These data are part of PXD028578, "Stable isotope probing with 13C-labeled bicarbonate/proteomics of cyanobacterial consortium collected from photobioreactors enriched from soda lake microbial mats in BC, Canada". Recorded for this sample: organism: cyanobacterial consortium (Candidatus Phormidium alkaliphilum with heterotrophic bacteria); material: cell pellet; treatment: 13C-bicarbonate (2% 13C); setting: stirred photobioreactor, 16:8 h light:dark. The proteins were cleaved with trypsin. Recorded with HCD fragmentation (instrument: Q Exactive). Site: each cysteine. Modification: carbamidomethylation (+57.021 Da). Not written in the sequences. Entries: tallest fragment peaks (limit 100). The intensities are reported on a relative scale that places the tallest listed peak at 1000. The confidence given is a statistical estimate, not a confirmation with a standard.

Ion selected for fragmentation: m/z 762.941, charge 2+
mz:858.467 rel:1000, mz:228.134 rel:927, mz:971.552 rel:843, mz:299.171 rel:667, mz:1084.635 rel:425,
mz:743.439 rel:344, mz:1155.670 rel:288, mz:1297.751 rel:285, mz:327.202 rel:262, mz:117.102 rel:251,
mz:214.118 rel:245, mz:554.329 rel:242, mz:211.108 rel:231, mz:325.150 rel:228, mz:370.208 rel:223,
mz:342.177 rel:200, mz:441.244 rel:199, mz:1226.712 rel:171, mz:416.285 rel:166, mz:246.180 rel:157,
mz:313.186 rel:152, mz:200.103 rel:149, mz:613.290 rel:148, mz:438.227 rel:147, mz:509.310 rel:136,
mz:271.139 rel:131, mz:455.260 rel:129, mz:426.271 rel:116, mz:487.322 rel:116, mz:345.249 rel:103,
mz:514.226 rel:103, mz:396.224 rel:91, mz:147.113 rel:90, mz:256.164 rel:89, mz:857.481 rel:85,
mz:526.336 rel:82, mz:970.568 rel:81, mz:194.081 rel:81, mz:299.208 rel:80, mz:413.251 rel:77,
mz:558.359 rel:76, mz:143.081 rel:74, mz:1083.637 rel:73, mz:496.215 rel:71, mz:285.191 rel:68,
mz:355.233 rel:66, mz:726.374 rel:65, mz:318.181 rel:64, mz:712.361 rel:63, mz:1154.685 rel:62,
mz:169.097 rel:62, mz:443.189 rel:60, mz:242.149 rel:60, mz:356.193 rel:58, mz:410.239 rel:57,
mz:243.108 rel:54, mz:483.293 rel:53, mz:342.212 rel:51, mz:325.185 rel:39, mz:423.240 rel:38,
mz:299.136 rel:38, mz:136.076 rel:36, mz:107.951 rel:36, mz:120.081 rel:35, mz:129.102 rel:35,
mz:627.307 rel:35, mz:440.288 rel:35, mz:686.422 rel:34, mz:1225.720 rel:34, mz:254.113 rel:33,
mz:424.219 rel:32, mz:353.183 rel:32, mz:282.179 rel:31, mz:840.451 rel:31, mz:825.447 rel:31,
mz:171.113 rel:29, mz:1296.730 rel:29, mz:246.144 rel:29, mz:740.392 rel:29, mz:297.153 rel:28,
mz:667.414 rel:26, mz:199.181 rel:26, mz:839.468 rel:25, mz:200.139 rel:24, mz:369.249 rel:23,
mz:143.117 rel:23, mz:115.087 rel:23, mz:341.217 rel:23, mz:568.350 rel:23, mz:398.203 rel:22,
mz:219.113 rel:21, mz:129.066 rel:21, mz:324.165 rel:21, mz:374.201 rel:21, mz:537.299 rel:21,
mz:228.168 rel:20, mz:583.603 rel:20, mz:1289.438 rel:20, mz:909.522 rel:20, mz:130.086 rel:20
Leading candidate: VQAAALIN(+0.98)GQAAAVVK
Assignment confidence: confident
Modified residues: deamidation on N8; Monoisotopic mass: 1523.8671 Da; Explained intensity: 72%; Backbone bonds with an ion: 14 of 15; Measured neutral mass: 1523.867 Da
Ions assigned: int. AA-CO at 115.087; y1-H2O at 129.102; y1-NH3 at 130.086; int. AA at 143.081; int. AV-CO at 143.117; y1 at 147.113; int. AV at 171.113; int. QA at 200.103; a2 at 200.139; b2-NH3 at 211.108; int. AAA at 214.118; b2 at 228.134; y2-H2O at 228.168; int. AAV at 242.149; y2 at 246.180; int. AAL at 256.164; int. QAA at 271.139; b3 at 299.171; int. AAAV at 313.186; int. AAAL at 327.202; int. AAVV at 341.217; int. QAAA at 342.177; a4 at 342.212; y3 at 345.249; b4-NH3 at 353.183; int. AALI at 369.249; b4 at 370.208; a5 at 413.251; y4 at 416.285; b5-NH3 at 424.219; b5 at 441.244; y5 at 487.322; a6 at 526.336; b6-NH3 at 537.299; b6 at 554.329; y6 at 558.359; b7 at 667.414; y7 at 686.422; y8 at 743.439; b9 at 839.468; y9 at 858.467; y10 at 971.552; y11 at 1084.635; y12 at 1155.670; y13 at 1226.712; y14 at 1297.751